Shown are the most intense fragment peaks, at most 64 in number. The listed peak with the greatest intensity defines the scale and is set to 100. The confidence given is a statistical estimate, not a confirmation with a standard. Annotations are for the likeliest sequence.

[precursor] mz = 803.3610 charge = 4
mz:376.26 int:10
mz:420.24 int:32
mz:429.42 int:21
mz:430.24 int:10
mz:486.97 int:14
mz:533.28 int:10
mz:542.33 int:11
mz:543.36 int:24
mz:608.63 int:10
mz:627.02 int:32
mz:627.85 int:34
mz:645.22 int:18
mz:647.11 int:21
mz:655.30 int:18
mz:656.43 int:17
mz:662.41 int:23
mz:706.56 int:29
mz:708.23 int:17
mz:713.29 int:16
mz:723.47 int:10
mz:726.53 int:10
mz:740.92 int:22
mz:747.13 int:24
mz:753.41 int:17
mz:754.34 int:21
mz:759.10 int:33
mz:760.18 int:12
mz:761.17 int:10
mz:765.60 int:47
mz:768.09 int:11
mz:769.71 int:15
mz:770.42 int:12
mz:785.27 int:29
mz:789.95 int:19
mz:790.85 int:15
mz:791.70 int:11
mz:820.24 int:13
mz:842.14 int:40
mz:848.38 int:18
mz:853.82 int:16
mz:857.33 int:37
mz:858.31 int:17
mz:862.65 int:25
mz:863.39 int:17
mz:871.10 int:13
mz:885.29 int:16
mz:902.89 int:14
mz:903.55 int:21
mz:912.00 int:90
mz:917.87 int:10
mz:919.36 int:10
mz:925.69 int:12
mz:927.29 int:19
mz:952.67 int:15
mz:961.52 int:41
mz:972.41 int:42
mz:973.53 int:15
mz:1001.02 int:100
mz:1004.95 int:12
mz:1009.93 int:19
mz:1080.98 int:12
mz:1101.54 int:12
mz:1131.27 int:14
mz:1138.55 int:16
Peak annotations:
  420.24 y4
  429.42 y8 2+
  533.28 y5
  543.36 b3
  647.11 y6
  706.56 b4
  857.33 y8
  858.31 y8 isotope
  912.00 b13 2+
  961.52 b14 2+
  972.41 y9
  973.53 y9 isotope
  1004.95 b15 2+
  1080.98 y19 2+
  1101.54 y10
  1138.55 y20 2+
Rank 1: [TMT6plex]-TVLYNDDS[Phospho]DNDNFVSTEDPLNLGTSR
Probability correct: 90%
Lower-ranked matches: none found
Modifications: a TMT 6/10/11-plex tag on the N-terminus and phosphorylation on S8 | Calculated monoisotopic mass: 3209.4241 Da | Error: -2.9 ppm | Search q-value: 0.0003 | Protein: Bromodomain and WD repeat-containing protein 3 (BRWD3, Q6RI45) | Residues: 1756-1781 | Protein's organism: Homo sapiens | Neutral mass: 3209.415 Da | Stretches of unproven order: T1-L3, N5-D6, S8-F13, P19-L20, G23-R26

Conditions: The sample was prepared from Homo sapiens. Conditions of this sample: strain: HEK293T; material: cells; extract: phosphopeptide enrichment (Fe-NTA); fraction: 4. The peptides come from proteins digested with trypsin. MS/MS on Orbitrap Fusion Lumos, fragmentation by CID. Fragment tolerance: 0.5 m/z.